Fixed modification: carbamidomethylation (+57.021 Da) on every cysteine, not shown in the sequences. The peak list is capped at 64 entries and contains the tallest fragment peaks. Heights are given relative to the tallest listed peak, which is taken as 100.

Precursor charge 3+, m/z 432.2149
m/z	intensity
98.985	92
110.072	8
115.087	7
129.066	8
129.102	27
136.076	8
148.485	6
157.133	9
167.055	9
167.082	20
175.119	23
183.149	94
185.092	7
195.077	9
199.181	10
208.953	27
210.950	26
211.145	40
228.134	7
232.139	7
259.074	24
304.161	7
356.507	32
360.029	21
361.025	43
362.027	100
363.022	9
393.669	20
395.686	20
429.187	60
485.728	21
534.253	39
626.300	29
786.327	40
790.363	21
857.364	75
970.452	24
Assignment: AGVPLACGHQER, confident, 99%
Modified residues: only the fixed ones
Formula: C53H87N19O17S
Calculated monoisotopic mass: 1293.6248 Da
Mass error: -1.5 ppm
Bond coverage: 8 of 11
From protein: MviM-like NAD-dependent oxidoreductase (CCNA_02094, A0A0H3CB32)
Protein positions: 113-124
Order not fixed by the main ion series: A1-G2, G8-Q10
Fragment annotation:
98.985	92	unassigned
110.072	8	immonium H
115.087	7	unassigned
129.066	8	b2
129.102	27	unassigned
136.076	8	unassigned
148.485	6	unassigned
157.133	9	unassigned
167.055	9	unassigned
167.082	20	unassigned
175.119	23	y1
183.149	94	unassigned
185.092	7	unassigned
195.077	9	unassigned
199.181	10	unassigned
208.953	27	unassigned
210.950	26	unassigned
211.145	40	unassigned
228.134	7	b3
232.139	7	unassigned
259.074	24	unassigned
304.161	7	y2
356.507	32	y9+++
360.029	21	unassigned
361.025	43	unassigned
362.027	100	unassigned
363.022	9	unassigned
393.669	20	y6++
395.686	20	unassigned
429.187	60	y7++
485.728	21	y8++
534.253	39	y9++
626.300	29	y5
786.327	40	y6
790.363	21	unassigned
857.364	75	y7
970.452	24	y8

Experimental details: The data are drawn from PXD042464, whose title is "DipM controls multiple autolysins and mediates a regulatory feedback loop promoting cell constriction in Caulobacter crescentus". Sample origin: Caulobacter vibrioides. Sample details: strain: NA1000 derivative; material: cells; extract: anti-FLAG co-immunoprecipitation after formaldehyde crosslinking. The proteins had been digested by trypsin. Acquisition details: instrument Q Exactive Plus, fragmentation HCD.